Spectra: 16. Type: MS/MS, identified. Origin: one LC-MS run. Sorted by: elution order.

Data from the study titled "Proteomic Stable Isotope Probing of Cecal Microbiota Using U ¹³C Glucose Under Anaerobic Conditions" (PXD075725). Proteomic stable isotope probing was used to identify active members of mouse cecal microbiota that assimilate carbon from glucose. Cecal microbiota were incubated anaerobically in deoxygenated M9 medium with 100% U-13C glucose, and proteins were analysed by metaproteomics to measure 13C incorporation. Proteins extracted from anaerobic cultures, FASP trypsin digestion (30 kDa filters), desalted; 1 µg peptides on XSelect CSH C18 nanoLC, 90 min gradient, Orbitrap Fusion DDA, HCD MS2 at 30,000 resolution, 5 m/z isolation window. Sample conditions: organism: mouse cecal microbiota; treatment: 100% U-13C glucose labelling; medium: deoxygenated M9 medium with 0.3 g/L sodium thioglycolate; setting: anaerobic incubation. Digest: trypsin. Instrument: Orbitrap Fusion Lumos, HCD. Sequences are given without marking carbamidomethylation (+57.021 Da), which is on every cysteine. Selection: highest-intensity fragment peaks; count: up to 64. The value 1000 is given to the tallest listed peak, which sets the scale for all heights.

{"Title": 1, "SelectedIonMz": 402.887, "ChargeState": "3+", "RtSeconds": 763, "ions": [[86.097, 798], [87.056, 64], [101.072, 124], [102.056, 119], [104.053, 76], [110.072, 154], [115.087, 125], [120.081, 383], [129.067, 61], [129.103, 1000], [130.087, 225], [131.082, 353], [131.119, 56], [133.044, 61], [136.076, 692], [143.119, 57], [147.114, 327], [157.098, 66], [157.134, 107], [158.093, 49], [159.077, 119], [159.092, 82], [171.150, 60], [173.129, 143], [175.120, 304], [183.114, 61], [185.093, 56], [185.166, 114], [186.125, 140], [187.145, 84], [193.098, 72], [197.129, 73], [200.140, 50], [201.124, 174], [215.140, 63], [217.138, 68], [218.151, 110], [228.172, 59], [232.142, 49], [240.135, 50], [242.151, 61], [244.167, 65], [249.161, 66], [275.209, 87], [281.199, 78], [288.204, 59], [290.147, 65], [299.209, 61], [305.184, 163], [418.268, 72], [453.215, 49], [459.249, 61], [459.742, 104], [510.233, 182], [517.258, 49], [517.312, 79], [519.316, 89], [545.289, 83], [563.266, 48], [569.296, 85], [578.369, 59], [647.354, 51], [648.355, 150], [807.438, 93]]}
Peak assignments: 147.114 y1 +K; 275.209 y2 +K; 578.369 y5 +GFV; 807.438 y7 +ND; 159.077 b2 +SA; 129.103 y1-H2O; 130.087 y1-NH3; 459.249 y8-H2O^2; 459.742 y8-NH3^2; 131.082 a2; 244.167 a3; 86.097 imm L/I; 87.056 imm N; 101.072 imm Q; 120.081 imm F
Best match: SALQNDGFVKK (99%)

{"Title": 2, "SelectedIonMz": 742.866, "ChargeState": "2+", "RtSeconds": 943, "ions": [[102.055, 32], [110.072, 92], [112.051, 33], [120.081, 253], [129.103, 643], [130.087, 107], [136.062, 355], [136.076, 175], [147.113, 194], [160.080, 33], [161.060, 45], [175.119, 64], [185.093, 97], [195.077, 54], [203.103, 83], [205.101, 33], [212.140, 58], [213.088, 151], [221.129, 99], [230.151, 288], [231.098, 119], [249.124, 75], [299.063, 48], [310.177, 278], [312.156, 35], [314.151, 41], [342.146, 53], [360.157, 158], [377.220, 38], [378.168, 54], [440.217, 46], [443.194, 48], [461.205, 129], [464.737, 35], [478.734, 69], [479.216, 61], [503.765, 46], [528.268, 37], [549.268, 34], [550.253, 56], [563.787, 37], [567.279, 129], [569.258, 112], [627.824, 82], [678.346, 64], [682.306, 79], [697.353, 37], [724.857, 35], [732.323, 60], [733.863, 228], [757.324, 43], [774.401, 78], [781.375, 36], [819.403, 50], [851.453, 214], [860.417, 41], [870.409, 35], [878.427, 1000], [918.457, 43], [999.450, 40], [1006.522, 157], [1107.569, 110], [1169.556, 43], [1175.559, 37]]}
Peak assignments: 147.113 y1 +K; 310.177 y2 +Y; 567.279 y4 +QE; 682.306 y5 +D; 781.375 y6 +V; 878.427 y7 +P; 1006.522 y8 +K; 503.765 y8^2; 1107.569 y9 +T; 627.824 y10^2 +F; 678.346 y11^2 +T; 231.098 b2 +ET; 378.168 b3 +F; 479.216 b4 +T; 918.457 b8; 1175.559 b10 +QE; 129.103 y1-H2O; 130.087 y1-NH3; 549.268 y4-H2O; 550.253 y4-NH3; 860.417 y7-H2O; 213.088 b2-H2O; 360.157 b3-H2O; 461.205 b4-H2O; 102.055 a1; 203.103 a2; 733.863 parent-H2O^2; 212.140 internal-TK-H2O; 221.129 internal-TF-CO; 230.151 internal-TK; 249.124 internal-TF; 312.156 internal-PVD; 377.220 internal-FTK; 440.217 internal-PVDQ; 569.258 internal-PVDQE; 732.323 internal-PVDQEY; 120.081 imm F; 136.076 imm Y
Best match: ETFTKPVDQEYK (99%)

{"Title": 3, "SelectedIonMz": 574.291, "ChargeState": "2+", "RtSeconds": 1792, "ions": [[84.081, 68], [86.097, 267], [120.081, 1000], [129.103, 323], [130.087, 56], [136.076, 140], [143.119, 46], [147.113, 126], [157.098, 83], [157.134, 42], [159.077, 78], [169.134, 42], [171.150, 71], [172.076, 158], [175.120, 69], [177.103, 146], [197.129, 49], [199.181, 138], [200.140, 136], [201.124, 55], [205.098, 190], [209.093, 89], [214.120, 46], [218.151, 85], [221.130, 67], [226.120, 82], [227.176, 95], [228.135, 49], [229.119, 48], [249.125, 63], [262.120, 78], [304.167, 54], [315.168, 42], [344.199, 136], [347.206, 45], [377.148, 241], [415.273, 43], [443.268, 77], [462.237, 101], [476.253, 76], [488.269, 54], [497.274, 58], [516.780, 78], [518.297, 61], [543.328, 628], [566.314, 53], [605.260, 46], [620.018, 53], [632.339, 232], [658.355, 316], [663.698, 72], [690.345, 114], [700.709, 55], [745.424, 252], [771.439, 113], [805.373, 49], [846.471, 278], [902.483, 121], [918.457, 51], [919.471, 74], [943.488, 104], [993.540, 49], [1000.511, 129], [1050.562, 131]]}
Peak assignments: 175.120 y1 +R; 347.206 y3 +TA; 543.328 y5 +PV; 658.355 y6 +D; 771.439 y7 +I; 943.488 y9 +GD; 1000.511 y10 +G; 205.098 b2 +FG; 262.120 b3 +G; 377.148 b4 +D; 605.260 b6 +ID; 177.103 a2; 169.134 internal-PV-CO; 197.129 internal-PV; 201.124 internal-VT; 229.119 internal-DI; 86.097 imm L/I; 120.081 imm F
Best match: FGGDIDPVTAR (99%)

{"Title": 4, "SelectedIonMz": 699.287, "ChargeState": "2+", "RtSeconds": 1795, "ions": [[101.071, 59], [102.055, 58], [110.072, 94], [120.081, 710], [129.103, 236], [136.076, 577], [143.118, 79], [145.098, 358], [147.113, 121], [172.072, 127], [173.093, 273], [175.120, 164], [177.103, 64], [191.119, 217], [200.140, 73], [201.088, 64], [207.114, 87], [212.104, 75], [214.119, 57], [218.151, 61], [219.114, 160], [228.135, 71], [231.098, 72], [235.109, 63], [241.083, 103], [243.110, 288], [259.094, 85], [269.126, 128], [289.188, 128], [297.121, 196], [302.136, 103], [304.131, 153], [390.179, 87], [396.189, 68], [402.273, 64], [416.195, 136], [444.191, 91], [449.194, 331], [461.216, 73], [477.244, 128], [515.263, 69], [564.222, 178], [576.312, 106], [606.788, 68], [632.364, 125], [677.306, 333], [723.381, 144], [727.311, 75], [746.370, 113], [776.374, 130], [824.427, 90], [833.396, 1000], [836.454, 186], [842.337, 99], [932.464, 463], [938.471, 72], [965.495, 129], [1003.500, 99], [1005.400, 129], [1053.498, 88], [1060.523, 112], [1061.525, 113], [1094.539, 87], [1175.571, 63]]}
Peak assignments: 147.113 y1 +K; 727.311 y6; 842.337 y7 +D; 1005.400 y8 +Y; 129.103 y1-H2O; 304.131 b3-H2O; 120.081 imm F; 136.076 imm Y
Best match: GTYAYDFCDTGK (90%)

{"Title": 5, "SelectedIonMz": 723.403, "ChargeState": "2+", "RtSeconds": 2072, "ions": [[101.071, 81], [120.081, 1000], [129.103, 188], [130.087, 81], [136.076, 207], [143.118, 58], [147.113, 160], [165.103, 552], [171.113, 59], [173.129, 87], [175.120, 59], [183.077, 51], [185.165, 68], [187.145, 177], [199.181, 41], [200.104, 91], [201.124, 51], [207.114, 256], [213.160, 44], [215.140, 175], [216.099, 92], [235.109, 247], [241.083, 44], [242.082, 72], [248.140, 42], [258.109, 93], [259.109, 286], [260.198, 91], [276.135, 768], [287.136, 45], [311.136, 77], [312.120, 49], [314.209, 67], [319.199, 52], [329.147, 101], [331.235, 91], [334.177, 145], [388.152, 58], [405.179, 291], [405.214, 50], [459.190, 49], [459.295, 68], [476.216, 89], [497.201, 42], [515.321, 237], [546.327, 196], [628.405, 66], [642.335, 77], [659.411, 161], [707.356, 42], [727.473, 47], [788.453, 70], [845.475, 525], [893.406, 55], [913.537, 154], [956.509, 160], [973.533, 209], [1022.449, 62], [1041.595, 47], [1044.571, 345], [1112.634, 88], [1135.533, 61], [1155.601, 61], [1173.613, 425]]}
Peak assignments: 147.113 y1 +K; 319.199 y3 +AT; 515.321 y5 +PV; 628.405 y6 +L; 727.473 y7 +V; 913.537 y9 +GE; 1041.595 y10 +Q; 1112.634 y11 +A; 235.109 b2 +AY; 334.177 b3 +V; 405.214 b4 +A; 129.103 y1-H2O; 130.087 y1-NH3; 207.114 a2; 101.071 imm Q; 136.076 imm Y
Best match: AYVAQGEVLPVATK (99%)

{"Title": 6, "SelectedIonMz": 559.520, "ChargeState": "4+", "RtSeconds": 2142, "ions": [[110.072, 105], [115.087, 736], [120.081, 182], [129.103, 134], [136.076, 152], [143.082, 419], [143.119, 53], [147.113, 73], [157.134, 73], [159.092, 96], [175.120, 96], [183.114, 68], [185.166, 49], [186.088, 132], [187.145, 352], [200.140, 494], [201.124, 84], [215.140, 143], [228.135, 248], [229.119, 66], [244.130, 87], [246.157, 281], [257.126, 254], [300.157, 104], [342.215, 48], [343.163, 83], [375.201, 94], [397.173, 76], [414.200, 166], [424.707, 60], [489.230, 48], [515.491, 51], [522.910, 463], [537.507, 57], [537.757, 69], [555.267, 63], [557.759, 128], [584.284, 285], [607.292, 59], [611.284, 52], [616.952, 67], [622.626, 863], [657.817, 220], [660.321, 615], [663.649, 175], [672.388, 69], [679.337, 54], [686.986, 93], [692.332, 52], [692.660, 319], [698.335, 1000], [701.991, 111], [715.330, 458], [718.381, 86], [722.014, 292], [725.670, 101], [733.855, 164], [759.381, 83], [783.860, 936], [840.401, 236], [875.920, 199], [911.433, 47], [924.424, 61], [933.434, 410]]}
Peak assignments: 175.120 y1 +R; 246.157 y2 +A; 375.201 y3 +E; 424.707 y7^2; 489.230 y8^2 +E; 557.759 y9^2 +H; 607.292 y10^2 +V; 657.817 y11^2 +T; 715.330 y12^2 +D; 783.860 y13^2 +H; 522.910 y13^3; 840.401 y14^2 +I; 875.920 y15^2 +A; 584.284 y15^3; 933.434 y16^2 +D; 622.626 y16^3; 660.321 y17^3 +L; 698.335 y18^3 +N; 722.014 y19^3 +A; 143.082 b2 +AA; 257.126 b3 +N; 924.424 y16-H2O^2; 115.087 a2; 555.267 parent-NH3^4; 183.114 internal-TV-H2O; 186.088 internal-AN; 200.140 internal-NL-CO; 201.124 internal-TV; 228.135 internal-NL; 229.119 internal-LD; 300.157 internal-LDA; 343.163 internal-NLD; 414.200 internal-ANLD; 110.072 imm H
Best match: AANLDAIHDTVHEMARDEAR (99%)

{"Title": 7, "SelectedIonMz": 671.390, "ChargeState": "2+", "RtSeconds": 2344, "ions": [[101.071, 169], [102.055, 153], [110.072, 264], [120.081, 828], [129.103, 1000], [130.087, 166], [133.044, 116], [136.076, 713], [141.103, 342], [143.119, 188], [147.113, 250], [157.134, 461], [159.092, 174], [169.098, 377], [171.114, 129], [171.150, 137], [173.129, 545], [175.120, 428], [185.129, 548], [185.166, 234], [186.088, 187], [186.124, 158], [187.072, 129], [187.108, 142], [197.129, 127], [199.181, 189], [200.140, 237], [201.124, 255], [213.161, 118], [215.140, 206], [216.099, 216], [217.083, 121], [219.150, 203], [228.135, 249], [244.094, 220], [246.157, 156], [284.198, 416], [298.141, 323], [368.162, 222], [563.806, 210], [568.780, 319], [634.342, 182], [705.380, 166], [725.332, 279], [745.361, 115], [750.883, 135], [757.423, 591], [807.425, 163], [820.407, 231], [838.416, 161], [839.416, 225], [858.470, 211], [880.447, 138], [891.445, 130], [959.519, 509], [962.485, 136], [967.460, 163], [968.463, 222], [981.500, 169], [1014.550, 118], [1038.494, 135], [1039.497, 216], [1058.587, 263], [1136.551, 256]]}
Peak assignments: 175.120 y1 +R; 757.423 y7; 858.470 y8 +T; 959.519 y9 +T; 1058.587 y10 +V; 185.129 b2 +AI; 284.198 b3 +V; 157.134 a2; 102.055 imm E
Best match: AIVVTTPEVSAVR (99%)

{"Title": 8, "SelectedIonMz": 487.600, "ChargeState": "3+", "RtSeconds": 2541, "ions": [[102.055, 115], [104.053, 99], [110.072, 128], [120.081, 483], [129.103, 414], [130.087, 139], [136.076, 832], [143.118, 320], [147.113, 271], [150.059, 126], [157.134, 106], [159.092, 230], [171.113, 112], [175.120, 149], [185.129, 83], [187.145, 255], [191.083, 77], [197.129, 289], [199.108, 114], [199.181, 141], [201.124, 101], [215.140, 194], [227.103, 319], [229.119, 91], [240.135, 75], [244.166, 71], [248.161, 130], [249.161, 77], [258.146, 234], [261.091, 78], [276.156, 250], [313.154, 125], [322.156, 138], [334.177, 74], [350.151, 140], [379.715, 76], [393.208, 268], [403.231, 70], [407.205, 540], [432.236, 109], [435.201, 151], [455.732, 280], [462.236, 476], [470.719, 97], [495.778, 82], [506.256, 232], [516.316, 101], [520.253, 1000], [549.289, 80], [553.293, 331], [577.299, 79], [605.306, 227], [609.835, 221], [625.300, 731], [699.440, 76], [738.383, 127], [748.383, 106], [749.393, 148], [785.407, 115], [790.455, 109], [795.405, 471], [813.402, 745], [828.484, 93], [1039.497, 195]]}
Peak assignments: 147.113 y1 +K; 248.161 y2 +T; 549.289 y5 +TAE; 495.778 y9^2; 553.293 y10^2 +D; 609.835 y11^2 +I; 129.103 y1-H2O; 130.087 y1-NH3; 102.055 a1; 215.140 a2
Best match: EIIDEALKTAETK (90%)
Probable second peptide in the scan: VAHREGYPEIGLYWEK (4+, m/z 487.50): 171.113 b2; 276.156 y2; 462.236 y3; 625.300 y4; 738.383 y5; 795.405 y6; 813.402 b7; 1039.497 b9

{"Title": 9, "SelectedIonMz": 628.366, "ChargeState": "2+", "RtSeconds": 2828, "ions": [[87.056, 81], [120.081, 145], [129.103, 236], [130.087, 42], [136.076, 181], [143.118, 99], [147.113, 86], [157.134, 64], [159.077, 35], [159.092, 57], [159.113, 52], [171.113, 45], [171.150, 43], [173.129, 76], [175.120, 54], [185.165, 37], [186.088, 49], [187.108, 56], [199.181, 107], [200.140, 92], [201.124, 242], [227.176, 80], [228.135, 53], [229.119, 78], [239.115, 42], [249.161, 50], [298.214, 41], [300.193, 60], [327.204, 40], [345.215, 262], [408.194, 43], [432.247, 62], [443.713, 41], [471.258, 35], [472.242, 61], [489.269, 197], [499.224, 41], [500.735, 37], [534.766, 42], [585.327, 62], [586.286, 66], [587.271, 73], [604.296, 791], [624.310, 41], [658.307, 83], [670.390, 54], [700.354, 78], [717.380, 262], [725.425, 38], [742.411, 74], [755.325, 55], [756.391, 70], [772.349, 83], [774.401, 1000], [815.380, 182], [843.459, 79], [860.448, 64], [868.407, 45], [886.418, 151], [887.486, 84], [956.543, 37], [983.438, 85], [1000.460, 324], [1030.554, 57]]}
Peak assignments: 175.120 y1 +R; 742.411 y6; 843.459 y7 +T; 956.543 y8 +I; 187.108 b2 +SV; 300.193 b3 +L; 159.113 a2
Best match: SVLITPEVIER (90%)

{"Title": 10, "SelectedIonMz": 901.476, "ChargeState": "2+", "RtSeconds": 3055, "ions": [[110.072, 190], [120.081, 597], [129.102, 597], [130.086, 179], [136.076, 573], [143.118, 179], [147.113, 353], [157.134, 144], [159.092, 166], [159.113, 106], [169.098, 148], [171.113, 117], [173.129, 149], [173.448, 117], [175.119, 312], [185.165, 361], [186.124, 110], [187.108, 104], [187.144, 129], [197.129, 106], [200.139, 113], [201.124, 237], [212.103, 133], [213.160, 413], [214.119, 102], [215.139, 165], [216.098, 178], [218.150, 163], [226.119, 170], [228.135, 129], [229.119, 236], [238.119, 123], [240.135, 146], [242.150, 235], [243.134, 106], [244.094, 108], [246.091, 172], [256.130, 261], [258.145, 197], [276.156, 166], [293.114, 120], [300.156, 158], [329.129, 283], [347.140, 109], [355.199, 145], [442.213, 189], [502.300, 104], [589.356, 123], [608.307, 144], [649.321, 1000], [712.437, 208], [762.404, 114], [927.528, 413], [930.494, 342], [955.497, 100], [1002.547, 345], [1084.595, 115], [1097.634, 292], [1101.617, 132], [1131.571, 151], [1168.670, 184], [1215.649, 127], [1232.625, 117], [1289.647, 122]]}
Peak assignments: 147.113 y1 +K; 218.150 y2 +A; 502.300 y6; 712.437 y8 +PI; 927.528 y11 +GSA; 1097.634 y13 +GL; 1168.670 y14 +A; 130.086 y1-NH3; 200.139 y2-H2O; 201.124 y2-NH3; 129.102 a2; 214.119 internal-AAA; 216.098 internal-GSA; 228.135 internal-GLG; 238.119 internal-SAP-H2O; 240.135 internal-LGS-H2O; 242.150 internal-AGL; 256.130 internal-SAP; 258.145 internal-LGS; 120.081 imm F
Best match: GVFSNEAGLGSAPIAAAAAK (90%)
Probable second peptide in the scan: IVVEASASNPALPFEEK (2+, m/z 900.97): 213.160 b2; 276.156 y2; 649.321 y5; 762.404 y6; 930.494 y8; 1131.571 y10; 1289.647 y12

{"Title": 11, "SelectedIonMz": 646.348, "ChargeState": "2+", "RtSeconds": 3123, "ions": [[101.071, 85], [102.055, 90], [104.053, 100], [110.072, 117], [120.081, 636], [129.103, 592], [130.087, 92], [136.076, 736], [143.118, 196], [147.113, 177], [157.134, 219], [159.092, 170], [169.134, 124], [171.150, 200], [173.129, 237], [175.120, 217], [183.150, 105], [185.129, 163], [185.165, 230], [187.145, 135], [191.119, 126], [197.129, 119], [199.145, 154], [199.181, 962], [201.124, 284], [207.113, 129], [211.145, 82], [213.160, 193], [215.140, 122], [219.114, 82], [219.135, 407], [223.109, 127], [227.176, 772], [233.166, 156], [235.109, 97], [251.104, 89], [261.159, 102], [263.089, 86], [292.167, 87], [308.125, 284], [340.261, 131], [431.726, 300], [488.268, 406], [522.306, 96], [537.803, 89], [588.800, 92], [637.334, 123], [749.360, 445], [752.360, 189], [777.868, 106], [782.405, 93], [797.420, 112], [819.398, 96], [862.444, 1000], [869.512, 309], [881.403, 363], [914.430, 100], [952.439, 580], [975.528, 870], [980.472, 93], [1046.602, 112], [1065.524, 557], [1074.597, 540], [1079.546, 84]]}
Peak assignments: 175.120 y1 +R; 522.306 y4 +FVT; 637.334 y5 +D; 752.360 y6 +D; 881.403 y7 +E; 952.439 y8 +A; 1065.524 y9 +L; 227.176 b2 +IL; 340.261 b3 +L; 199.181 a2; 102.055 imm E; 120.081 imm F
Best match: ILLAEDDFVTR (99%)

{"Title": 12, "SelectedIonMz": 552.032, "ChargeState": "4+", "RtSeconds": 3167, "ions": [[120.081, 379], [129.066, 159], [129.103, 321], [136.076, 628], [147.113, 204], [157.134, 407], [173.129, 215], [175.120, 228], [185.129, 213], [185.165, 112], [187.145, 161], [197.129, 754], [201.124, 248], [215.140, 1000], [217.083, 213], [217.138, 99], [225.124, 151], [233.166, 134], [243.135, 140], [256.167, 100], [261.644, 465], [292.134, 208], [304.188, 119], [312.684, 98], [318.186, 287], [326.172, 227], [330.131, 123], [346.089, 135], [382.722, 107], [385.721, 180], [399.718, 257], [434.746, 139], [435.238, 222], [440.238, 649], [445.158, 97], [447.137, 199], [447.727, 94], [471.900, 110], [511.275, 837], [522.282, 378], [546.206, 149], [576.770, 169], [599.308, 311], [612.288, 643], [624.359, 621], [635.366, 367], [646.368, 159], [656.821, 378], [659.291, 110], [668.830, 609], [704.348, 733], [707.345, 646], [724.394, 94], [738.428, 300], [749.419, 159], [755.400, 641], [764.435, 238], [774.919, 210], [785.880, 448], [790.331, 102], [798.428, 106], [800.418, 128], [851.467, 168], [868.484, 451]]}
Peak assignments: 175.120 y1 +R; 447.727 y7^2; 576.770 y9^2 +EE; 612.288 y10^2 +A; 668.830 y11^2 +L; 704.348 y12^2 +A; 785.880 y13^2 +Y; 522.282 b4; 261.644 b4^2; 635.366 b5 +L; 318.186 b5^2; 798.428 b6 +Y; 399.718 b6^2; 435.238 b7^2 +A; 256.167 internal-ALA; 330.131 internal-AEE; 120.081 imm F; 136.076 imm Y
Best match: RIHDLYALAEEERDFATR (90%)
Probable second peptide in the scan: EITDDDVLMLAGAHR (3+, m/z 552.61): 243.135 b2; 440.238 y4; 511.275 y5; 624.359 y6; 755.400 y7; 868.484 y8

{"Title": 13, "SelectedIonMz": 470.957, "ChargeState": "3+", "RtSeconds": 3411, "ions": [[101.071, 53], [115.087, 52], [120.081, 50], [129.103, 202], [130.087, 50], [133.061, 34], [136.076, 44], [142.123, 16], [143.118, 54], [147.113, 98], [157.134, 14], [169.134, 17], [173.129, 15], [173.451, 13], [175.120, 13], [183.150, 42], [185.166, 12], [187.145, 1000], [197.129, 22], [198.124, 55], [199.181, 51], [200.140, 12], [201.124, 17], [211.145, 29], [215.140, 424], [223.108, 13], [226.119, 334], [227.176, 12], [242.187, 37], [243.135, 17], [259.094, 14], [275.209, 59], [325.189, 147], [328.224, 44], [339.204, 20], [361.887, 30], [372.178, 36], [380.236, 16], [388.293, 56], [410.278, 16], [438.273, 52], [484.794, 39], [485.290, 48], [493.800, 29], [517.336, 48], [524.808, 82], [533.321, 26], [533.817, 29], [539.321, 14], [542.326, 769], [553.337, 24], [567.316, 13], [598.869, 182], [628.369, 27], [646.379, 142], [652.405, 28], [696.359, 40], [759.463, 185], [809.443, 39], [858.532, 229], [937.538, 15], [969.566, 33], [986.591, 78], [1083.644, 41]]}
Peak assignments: 147.113 y1 +K; 275.209 y2 +K; 388.293 y3 +L; 517.336 y4 +E; 646.379 y5 +E; 759.463 y6 +I; 380.236 y6^2; 858.532 y7 +V; 986.591 y8 +Q; 493.800 y8^2; 1083.644 y9 +P; 542.326 y9^2; 361.887 y9^3; 598.869 y10^2 +I; 215.140 b2 +TL; 328.224 b3 +I; 553.337 b5 +PQ; 652.405 b6 +V; 129.103 y1-H2O; 130.087 y1-NH3; 628.369 y5-H2O; 969.566 y8-NH3; 484.794 y8-H2O^2; 485.290 y8-NH3^2; 533.321 y9-H2O^2; 533.817 y9-NH3^2; 197.129 b2-H2O; 187.145 a2; 183.150 internal-IP-CO; 198.124 internal-PQ-CO; 199.181 internal-LI-CO; 211.145 internal-IP; 226.119 internal-PQ; 227.176 internal-LI; 242.187 internal-LK; 243.135 internal-IE; 259.094 internal-EE; 325.189 internal-PQV; 339.204 internal-IPQ; 372.178 internal-IEE; 438.273 internal-IPQV; 567.316 internal-PQVIE; 696.359 internal-PQVIEE; 101.071 imm Q
Best match: TLIPQVIEELKK (99%)

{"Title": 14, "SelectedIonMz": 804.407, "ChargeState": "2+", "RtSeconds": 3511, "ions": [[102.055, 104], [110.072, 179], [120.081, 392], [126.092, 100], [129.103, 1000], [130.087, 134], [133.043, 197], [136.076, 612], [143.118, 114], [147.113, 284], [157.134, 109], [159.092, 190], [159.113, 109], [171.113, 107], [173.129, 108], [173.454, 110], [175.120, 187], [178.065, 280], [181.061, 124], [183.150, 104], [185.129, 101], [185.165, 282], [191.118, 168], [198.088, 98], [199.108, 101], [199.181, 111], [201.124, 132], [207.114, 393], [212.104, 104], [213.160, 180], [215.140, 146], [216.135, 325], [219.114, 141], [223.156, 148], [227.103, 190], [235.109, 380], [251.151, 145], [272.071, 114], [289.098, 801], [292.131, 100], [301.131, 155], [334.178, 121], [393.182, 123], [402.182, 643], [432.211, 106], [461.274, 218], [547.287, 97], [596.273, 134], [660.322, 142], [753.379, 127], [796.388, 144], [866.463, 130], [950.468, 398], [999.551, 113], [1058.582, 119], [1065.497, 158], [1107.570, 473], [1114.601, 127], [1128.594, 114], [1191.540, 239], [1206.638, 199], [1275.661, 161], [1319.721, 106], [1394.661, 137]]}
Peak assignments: 147.113 y1 +K; 461.274 y4 +TNV; 1107.570 y10; 1206.638 y11 +V; 1319.721 y12 +L; 289.098 b2 +CQ; 402.182 b3 +L; 129.103 y1-H2O; 130.087 y1-NH3; 272.071 b2-NH3; 133.043 a1; 120.081 imm F
Best match: CQLVGDDLFVTNVK (90%)
Probable second peptide in the scan: SKTDIDPFEAIMDK (2+, m/z 805.39): 216.135 b2; 393.182 y3; 432.211 b4; 660.322 b6; 950.468 y8; 1065.497 y9; 1394.661 y12

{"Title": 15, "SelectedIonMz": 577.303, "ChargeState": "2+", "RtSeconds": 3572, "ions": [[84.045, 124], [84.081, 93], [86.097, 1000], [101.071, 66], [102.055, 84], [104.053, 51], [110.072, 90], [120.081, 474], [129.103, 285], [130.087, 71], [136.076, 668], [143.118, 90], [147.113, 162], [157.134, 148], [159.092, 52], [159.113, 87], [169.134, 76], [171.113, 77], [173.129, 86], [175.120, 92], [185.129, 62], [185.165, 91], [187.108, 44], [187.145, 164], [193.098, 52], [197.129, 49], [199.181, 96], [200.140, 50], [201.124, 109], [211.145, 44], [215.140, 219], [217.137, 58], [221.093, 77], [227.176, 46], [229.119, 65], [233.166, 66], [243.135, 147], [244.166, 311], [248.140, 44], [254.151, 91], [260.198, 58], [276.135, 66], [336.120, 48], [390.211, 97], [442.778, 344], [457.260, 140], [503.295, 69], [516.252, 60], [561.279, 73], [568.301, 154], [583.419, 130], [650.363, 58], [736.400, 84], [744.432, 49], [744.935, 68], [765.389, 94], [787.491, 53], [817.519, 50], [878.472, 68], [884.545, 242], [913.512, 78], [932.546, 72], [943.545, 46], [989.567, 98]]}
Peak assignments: 175.120 y1 +R; 390.211 y4 +GTG; 503.295 y5 +L; 650.363 y6 +F; 765.389 y7 +D; 878.472 y8 +I; 276.135 b2 +QF; 101.071 a1; 248.140 a2; 568.301 parent-H2O^2; 84.045 imm Q-NH3; 86.097 imm L/I; 120.081 imm F
Best match: QFIDFLGTGR (99%)
Probable second peptide in the scan: YGDSFPLLIK (2+, m/z 576.82): 147.113 y1; 221.093 b2; 260.198 y2; 336.120 b3; 583.419 y5; 817.519 y7; 932.546 y8; 989.567 y9

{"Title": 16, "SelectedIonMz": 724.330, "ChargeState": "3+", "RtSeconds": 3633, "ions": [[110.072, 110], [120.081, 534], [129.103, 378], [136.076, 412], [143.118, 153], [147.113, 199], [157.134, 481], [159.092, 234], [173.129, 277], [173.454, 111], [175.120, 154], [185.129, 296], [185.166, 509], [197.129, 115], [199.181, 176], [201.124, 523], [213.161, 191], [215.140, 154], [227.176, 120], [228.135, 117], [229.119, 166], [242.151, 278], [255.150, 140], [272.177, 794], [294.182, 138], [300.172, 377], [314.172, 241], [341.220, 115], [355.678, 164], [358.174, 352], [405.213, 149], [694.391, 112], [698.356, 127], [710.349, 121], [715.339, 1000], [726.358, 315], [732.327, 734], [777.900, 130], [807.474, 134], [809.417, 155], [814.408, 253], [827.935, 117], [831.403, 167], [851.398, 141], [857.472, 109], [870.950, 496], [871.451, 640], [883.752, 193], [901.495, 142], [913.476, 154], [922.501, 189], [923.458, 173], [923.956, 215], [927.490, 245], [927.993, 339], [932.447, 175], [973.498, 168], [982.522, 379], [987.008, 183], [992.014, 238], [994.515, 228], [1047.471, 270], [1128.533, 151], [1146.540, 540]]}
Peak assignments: 175.120 y1 +R; 715.339 y7; 358.174 y7^2; 814.408 y8 +V; 913.476 y9 +V; 201.124 b2 +SL; 173.129 a2; 120.081 imm F; 136.076 imm Y
Best match: SLSDEEGYETFVVPDDVGGR (90%)